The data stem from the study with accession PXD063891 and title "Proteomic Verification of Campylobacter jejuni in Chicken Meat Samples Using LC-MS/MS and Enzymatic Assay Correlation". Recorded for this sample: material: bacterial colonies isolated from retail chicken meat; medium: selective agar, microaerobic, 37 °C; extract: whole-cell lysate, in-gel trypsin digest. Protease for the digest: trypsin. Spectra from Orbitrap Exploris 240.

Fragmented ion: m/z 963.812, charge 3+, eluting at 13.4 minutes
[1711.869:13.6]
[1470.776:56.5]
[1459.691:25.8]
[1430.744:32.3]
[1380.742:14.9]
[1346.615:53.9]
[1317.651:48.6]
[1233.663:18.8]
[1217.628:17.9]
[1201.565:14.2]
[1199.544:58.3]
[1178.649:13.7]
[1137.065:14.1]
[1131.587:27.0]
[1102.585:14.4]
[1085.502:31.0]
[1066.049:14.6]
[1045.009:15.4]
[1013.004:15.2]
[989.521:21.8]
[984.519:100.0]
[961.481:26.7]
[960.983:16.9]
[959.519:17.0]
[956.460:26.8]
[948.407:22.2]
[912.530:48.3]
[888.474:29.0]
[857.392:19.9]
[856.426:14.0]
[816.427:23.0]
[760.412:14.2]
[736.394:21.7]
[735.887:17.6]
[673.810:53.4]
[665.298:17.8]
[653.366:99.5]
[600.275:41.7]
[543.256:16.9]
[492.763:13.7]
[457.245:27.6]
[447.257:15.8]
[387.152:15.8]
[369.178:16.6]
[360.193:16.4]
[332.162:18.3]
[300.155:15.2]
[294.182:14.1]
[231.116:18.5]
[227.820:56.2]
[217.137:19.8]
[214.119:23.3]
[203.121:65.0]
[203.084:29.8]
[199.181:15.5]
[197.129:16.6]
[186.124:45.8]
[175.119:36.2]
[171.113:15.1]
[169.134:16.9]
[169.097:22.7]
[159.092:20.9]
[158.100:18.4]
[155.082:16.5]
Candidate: NSFLHGSNVENFIIGEFPAYPVYFK, 0.99
Cleavages seen: 13 of 24; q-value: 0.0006; Order not shown by the fragments: N1-N8, G15-E16, P18-A19, P21-V22, F24-K25
Peak annotations:
[1711.869:13.6] [?]
[1470.776:56.5] [?]
[1459.691:25.8] [b13+]
[1430.744:32.3] [y12+]
[1380.742:14.9] [?]
[1346.615:53.9] [b12+]
[1317.651:48.6] [y11+]
[1233.663:18.8] [?]
[1217.628:17.9] [?]
[1201.565:14.2] [?]
[1199.544:58.3] [b11+]
[1178.649:13.7] [?]
[1137.065:14.1] [y20-H2O++]
[1131.587:27.0] [y9+]
[1102.585:14.4] [?]
[1085.502:31.0] [b10+]
[1066.049:14.6] [?]
[1045.009:15.4] [?]
[1013.004:15.2] [?]
[989.521:21.8] [?]
[984.519:100.0] [y8+]
[961.481:26.7] [?]
[960.983:16.9] [?]
[959.519:17.0] [?]
[956.460:26.8] [b9+]
[948.407:22.2] [?]
[912.530:48.3] [?]
[888.474:29.0] [?]
[857.392:19.9] [b8+]
[856.426:14.0] [?]
[816.427:23.0] [y6+]
[760.412:14.2] [?]
[736.394:21.7] [?]
[735.887:17.6] [?]
[673.810:53.4] [b12++]
[665.298:17.8] [b12-NH3++]
[653.366:99.5] [y5+]
[600.275:41.7] [b11++]
[543.256:16.9] [b10++]
[492.763:13.7] [y8++]
[457.245:27.6] [y3+]
[447.257:15.8] [?]
[387.152:15.8] [?]
[369.178:16.6] [?]
[360.193:16.4] [YPV internal]
[332.162:18.3] [PAY internal]
[300.155:15.2] [IGE internal]
[294.182:14.1] [y2+]
[231.116:18.5] [?]
[227.820:56.2] [?]
[217.137:19.8] [?]
[214.119:23.3] [NV internal]
[203.121:65.0] [?]
[203.084:29.8] [?]
[199.181:15.5] [?]
[197.129:16.6] [PV internal]
[186.124:45.8] [NV-CO internal]
[175.119:36.2] [?]
[171.113:15.1] [IG internal]
[169.134:16.9] [PV-CO internal]
[169.097:22.7] [PA internal]
[159.092:20.9] [?]
[158.100:18.4] [?]
[155.082:16.5] [?]